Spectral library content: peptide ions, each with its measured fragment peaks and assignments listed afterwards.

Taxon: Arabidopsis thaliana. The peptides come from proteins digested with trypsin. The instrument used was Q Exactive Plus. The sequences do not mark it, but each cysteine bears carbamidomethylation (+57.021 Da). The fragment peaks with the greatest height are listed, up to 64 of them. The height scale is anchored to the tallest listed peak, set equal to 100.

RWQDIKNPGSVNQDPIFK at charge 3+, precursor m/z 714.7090
[120.080 36] [imm(F)]|[129.103 100] [y1-H2O]|[130.087 22] [y1-NH3]|[136.076 19]|[147.112 46] [y1]|[155.081 12] [int PG]|[175.120 12]|[183.149 10] [int PI-CO]
[201.123 7]|[211.143 12] [int PI]|[212.102 8] [int NP]|[218.150 18]|[226.118 8]|[242.111 8]|[244.164 9]|[272.172 10]
[274.185 11]|[276.169 9] [y2-H2O]|[294.183 69] [y2]|[295.181 11]|[356.224 6]|[358.133 7] [int NQD]|[358.209 8]|[462.246 12] [b7-H2O(2+)]
[462.736 33] [b7-NH3(2+)]|[471.246 32] [b3]|[504.321 96] [y4]|[545.330 7]|[583.281 11] [b10-NH3(2+)]|[586.274 81] [b4]|[587.267 20]|[601.317 35] [y11(2+)]
[602.311 10] [y5-NH3]|[619.350 10] [y5]|[641.338 7] [b11(2+)]|[698.311 38]|[699.359 52] [b5]|[709.028 9] [p-NH3(3+)]|[716.396 31]|[747.397 7] [y6]
[811.381 13] [b14-NH3(2+)]|[819.899 34] [b14(2+)]|[820.413 29]|[827.457 48] [b6]|[829.470 6]|[861.454 32] [y7]|[862.438 13]|[908.455 6]
[913.495 7] [a7]|[923.479 9] [b7-H2O]|[924.483 18] [b7-NH3]|[924.956 7] [b16(2+)]|[925.471 15]|[941.486 50] [b7]|[942.502 27] [y8-H2O]|[943.489 7] [y8-NH3]
[960.514 15] [y8]|[1047.531 16] [y9]|[1048.558 10]|[1104.564 16] [y10]|[1105.585 9]|[1201.616 40] [y11]|[1202.604 22]|[1203.630 8]
Conf.: 0.99

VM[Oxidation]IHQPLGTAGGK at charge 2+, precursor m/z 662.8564
[101.072 9] [imm(Q)]|[102.055 8]|[110.071 34] [imm(H)]|[120.080 13]|[127.087 7]|[129.103 80] [y1-H2O]|[130.086 25] [y1-NH3]|[136.076 21]
[147.112 41] [y1]|[155.081 8]|[158.092 8]|[166.087 37]|[173.129 13]|[175.119 34]|[183.112 10] [b2-CH4SO]|[186.124 8] [y2-H2O]
[187.145 17]|[201.122 53]|[204.134 21] [y2]|[210.025 8]|[218.150 10]|[227.102 11]|[229.118 38]|[230.085 9]
[243.107 10]|[247.111 44] [b2]|[251.151 11] [int IH]|[261.153 26] [y3]|[266.125 16] [int HQ]|[269.127 8]|[300.155 14]|[304.160 8]
[331.209 14]|[332.193 20] [y4]|[360.194 11] [b3]|[379.208 11] [int IHQ]|[433.253 11] [b4-CH4SO]|[446.232 8]|[469.262 11] [a4]|[483.261 16] [y10(2+)]
[490.260 19] [y6]|[497.260 20] [b4]|[514.279 15]|[561.315 22] [b5-CH4SO]|[583.296 12]|[603.348 8] [y7]|[613.325 7] [y12(2+)]|[625.312 31] [b5]
[630.850 34]|[631.363 21]|[644.354 17]|[645.332 23]|[682.368 9]|[700.401 100] [y8]|[739.394 10]|[765.386 10]
[810.450 12] [y9-H2O]|[811.429 26] [y9-NH3]|[812.443 11]|[828.448 16] [y9]|[829.466 8]|[965.525 25] [y10]|[1078.627 10]|[1258.557 8]
Conf.: 0.99

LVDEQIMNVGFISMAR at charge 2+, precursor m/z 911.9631
[101.071 16] [imm(Q)]|[102.055 9] [imm(E)]|[110.071 8]|[120.080 31] [imm(F)]|[129.102 29]|[136.075 26]|[147.112 14]|[159.092 9]
[169.097 9]|[175.119 32] [y1]|[183.149 10]|[185.164 60] [a2]|[186.123 28] [int NV-CO]|[187.144 13]|[197.127 12]|[201.122 12] [int IS]
[205.064 9]|[211.142 11]|[213.159 29] [b2]|[214.116 25] [int NV]|[215.140 17]|[217.080 10] [int DE-CO]|[226.118 9]|[228.134 8]
[242.149 13] [int QI]|[245.075 27] [int DE]|[246.156 11] [y2]|[258.106 11] [int EQ]|[327.204 10]|[328.181 28] [b3]|[373.132 47] [int DEQ]|[377.191 11] [y3]
[412.179 11]|[457.224 11] [b4]|[460.223 25]|[464.229 36] [y4]|[472.204 10] [int VDEQ]|[474.259 13]|[486.215 27] [int DEQI]|[573.312 19]
[577.316 17] [y5]|[585.289 26] [b5]|[686.391 9]|[692.351 20]|[693.337 14]|[698.379 11] [b6]|[724.368 12] [y6]|[781.400 92] [y7]
[806.412 9]|[814.443 8]|[880.469 33] [y8]|[881.458 10]|[942.500 11]|[994.508 54] [y9]|[1042.526 8] [b9]|[1125.536 100] [y10]
[1133.598 8]|[1238.639 52] [y11]|[1297.660 11]|[1349.660 11] [y12-NH3]|[1366.725 16]|[1367.670 16]|[1610.759 14] [y14]|[1611.720 11]
Conf.: 0.99